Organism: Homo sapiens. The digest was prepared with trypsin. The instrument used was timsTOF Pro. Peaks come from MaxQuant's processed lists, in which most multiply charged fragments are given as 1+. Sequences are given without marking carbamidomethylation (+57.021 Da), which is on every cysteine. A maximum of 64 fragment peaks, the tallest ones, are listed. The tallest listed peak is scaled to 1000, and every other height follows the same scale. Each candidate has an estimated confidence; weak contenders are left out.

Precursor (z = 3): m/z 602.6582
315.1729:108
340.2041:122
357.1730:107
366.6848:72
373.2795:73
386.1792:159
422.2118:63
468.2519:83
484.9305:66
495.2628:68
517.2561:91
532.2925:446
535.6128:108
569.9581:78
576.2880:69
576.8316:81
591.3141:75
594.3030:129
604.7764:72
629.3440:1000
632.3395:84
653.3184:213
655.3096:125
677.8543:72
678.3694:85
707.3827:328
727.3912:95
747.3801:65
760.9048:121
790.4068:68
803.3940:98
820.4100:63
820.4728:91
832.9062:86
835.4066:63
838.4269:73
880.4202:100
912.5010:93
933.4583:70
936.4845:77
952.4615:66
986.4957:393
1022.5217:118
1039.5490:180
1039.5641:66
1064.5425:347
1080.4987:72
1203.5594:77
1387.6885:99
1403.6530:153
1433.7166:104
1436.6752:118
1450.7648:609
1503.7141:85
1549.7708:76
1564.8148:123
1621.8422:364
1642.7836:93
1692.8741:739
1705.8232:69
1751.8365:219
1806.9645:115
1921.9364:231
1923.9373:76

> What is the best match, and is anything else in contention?
IATGHNIIDELPPCKK
Chance of being right: 99%

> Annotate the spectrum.
315.1729 (y(5)^2), 468.2519 (b(9)^2), 532.2925 (y(4)), 576.2880 (b(6)-H2O), 594.3030 (b(6)), 629.3440 (y(5)), 677.8543 (b(13)-NH3^2), 707.3827 (b(7)), 760.9048 (y(13)^2), 820.4728 (b(8)), 838.4269 (y(15)-NH3^2), 986.4957 (y(8)), 1064.5425 (b(10)), 1621.8422 (y(14)), 1692.8741 (y(15))

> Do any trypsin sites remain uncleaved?
1 found, after K15.